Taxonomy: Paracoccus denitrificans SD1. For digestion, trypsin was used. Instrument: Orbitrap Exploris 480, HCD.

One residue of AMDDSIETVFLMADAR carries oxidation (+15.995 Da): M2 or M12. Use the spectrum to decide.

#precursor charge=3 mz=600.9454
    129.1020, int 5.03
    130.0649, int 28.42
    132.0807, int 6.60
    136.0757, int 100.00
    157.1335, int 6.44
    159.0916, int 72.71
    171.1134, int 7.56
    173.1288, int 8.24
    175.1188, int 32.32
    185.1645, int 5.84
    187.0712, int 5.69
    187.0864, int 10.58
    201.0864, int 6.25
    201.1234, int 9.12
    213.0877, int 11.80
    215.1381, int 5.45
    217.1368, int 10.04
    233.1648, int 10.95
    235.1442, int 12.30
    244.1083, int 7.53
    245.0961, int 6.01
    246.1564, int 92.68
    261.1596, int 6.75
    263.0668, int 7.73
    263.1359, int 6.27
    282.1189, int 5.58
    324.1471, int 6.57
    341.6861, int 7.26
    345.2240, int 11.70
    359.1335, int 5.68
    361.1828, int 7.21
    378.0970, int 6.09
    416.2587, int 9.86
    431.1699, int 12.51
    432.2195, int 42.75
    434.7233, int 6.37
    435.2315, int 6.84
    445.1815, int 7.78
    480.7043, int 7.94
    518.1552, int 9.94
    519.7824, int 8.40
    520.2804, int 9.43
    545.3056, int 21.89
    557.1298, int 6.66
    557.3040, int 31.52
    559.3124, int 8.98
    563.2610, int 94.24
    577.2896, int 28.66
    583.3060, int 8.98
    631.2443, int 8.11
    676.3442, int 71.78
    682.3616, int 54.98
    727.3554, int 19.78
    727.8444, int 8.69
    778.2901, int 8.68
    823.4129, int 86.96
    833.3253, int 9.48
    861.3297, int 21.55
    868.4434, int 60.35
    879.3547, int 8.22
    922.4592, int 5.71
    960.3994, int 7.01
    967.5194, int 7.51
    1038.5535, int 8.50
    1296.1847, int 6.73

M2 accounts for y5+ at 563.2610, b7+ at 778.2901 and y7+ at 823.4129, which M12 cannot do. Answer: M2 (AM(+15.99)DDSIETVFLMADAR).

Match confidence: almost certain
Assigned peaks:
y1+ 175.12
y2+ 246.16
y3+ 361.18
internal M(+15.99)DD 378.10
y4+ 432.22
b5-H2O+ 518.16
y5+ 563.26
b6-H2O+ 631.24
y6+ 676.34
b7+ 778.29
y7+ 823.41
b8-H2O+ 861.33
b9-H2O+ 960.40
Looks chimeric with: YSGHWSDLGGWDAVWHEIQR [z=4] - y3+ 416.26, b4+ 445.18, y4+ 545.31, y5+ 682.36, b7+ 833.33, y6+ 868.44, y8+ 1038.55